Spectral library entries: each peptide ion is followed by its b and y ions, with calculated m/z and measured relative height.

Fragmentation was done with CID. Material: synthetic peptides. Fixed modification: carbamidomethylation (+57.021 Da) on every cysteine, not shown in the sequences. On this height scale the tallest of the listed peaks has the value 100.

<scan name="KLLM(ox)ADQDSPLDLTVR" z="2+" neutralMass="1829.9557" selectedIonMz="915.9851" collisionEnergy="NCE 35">
<m_z>274.187 355.270 375.235 466.231 488.319 502.306 508.275 558.274 572.304 573.343 603.346 665.336 672.329 688.370 716.430 738.854 779.395 795.396 813.483 816.428 851.938 900.515 931.455 1015.542 1018.487 1115.540 1143.600 1228.624 1258.627 1329.664 1343.651 1456.735 1476.700 1557.783 1589.784 1656.851 1702.868</m_z>
<RelativeIntensity>2 5 10 2 56 2 1 1 1 4 10 1 1 31 2 3 1 9 42 5 6 100 38 28 9 1 50 4 31 31 31 5 13 2 5 4 2</RelativeIntensity>
<ann>"y2" "b3" "y3" "b8^2" "y4" "b4" "y9^2" "b10^2" "y10^2" "b5" "y5" "y12^2" "b12^2" "b6" "y6" "y13^2" "b14^2" "y14^2" "y7" "b7" "y15^2" "y8" "b8" "y9" "b9" "b10" "y10" "b11" "y11" "y12" "b12" "b13" "y13" "b14" "y14" "b15" "y15"</ann>
</scan>

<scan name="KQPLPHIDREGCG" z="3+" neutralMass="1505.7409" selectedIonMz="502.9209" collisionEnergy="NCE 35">
<m_z>234.152 236.070 257.161 282.679 293.091 347.135 351.208 354.214 403.677 407.750 422.134 465.264 467.298 472.206 520.733 543.314 564.350 577.275 578.235 607.836 625.801 636.346 689.830 693.262 701.409 716.362 806.346 814.493 929.520 943.405 1040.458 1153.542</m_z>
<RelativeIntensity>1 1 5 1 1 1 22 1 3 3 1 1 5 9 77 1 5 3 7 1 100 2 10 22 4 1 26 1 1 2 10 1</RelativeIntensity>
<ann>"b4^2" "y2" "b2" "b5^2" "y3" "y6^2" "b6^2" "b3" "y7^2" "b7^2" "y4" "b8^2" "b4" "y8^2" "y9^2" "b9^2" "b5" "y10^2" "y5" "b10^2" "y11^2" "b11^2" "y12^2" "y6" "b6" "b12^2" "y7" "b7" "b8" "y8" "y9" "y10"</ann>
</scan>

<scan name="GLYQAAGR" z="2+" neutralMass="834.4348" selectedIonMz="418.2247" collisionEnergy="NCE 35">
<m_z>171.113 175.119 232.140 251.640 303.178 333.172 334.176 374.215 389.714 462.235 502.273 533.272 604.309 661.330 665.337</m_z>
<RelativeIntensity>9 2 19 1 28 100 20 37 1 13 36 19 17 1 39</RelativeIntensity>
<ann>"b2" "y1" "y2" "y5^2" "y3" "y6^2" "b3" "y4" "y7^2" "b4" "y5" "b5" "b6" "b7" "y6"</ann>
</scan>

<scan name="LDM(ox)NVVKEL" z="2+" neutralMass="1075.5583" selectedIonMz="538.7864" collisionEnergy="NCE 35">
<m_z>229.118 244.658 261.145 294.192 351.213 376.154 389.239 408.718 424.731 473.239 482.244 488.308 490.197 587.376 589.265 688.333 701.419 816.428 848.455 945.471 963.482</m_z>
<RelativeIntensity>6 1 10 1 1 5 68 2 14 100 7 47 5 7 32 55 10 20 11 23 7</RelativeIntensity>
<ann>"b2" "y4^2" "y2" "y5^2" "y6^2" "b3" "y3" "b7^2" "y7^2" "b8^2" "y8^2" "y4" "b4" "y5" "b5" "b6" "y6" "b7" "y7" "b8" "y8"</ann>
</scan>

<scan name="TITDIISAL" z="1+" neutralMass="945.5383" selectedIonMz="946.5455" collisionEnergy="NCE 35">
<m_z>290.171 316.187 403.255 431.214 516.339 544.298 631.366 657.382 732.414 744.414 815.451 845.498</m_z>
<RelativeIntensity>1 1 1 5 4 19 6 33 5 20 100 1</RelativeIntensity>
<ann>"y3" "b3" "y4" "b4" "y5" "b5" "y6" "b6" "y7" "b7" "b8" "y8"</ann>
</scan>

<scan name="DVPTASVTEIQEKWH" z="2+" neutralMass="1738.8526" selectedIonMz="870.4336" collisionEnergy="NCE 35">
<m_z>312.155 342.156 413.203 470.251 484.240 485.243 571.272 585.301 599.294 628.817 664.336 670.341 714.859 727.352 763.386 771.388 812.920 840.436 900.431 969.479 1013.515 1070.526 1141.573 1169.595 1256.627 1270.616 1327.664 1398.711 1428.712 1525.765 1584.790 1624.833</m_z>
<RelativeIntensity>1 5 1 7 2 1 1 1 5 3 7 2 2 7 100 3 35 15 2 8 4 28 1 8 15 4 4 2 2 3 9 1</RelativeIntensity>
<ann>"b3" "y2" "b4" "y3" "b5" "y7^2" "b6" "y9^2" "y4" "y10^2" "y11^2" "b7" "y12^2" "y5" "y13^2" "b8" "y14^2" "y6" "b9" "y7" "b10" "y8" "b11" "y9" "y10" "b12" "y11" "b13" "y12" "y13" "b14" "y14"</ann>
</scan>

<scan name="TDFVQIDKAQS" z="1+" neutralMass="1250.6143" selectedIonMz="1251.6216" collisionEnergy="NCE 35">
<m_z>364.150 433.241 463.219 548.267 591.277 661.352 704.361 789.410 819.388 888.479 947.483 1018.520 1035.547 1146.579 1150.574</m_z>
<RelativeIntensity>1 8 4 16 11 10 21 6 16 4 12 93 49 100 3</RelativeIntensity>
<ann>"b3" "y4" "b4" "y5" "b5" "y6" "b6" "y7" "b7" "y8" "b8" "b9" "y9" "b10" "y10"</ann>
</scan>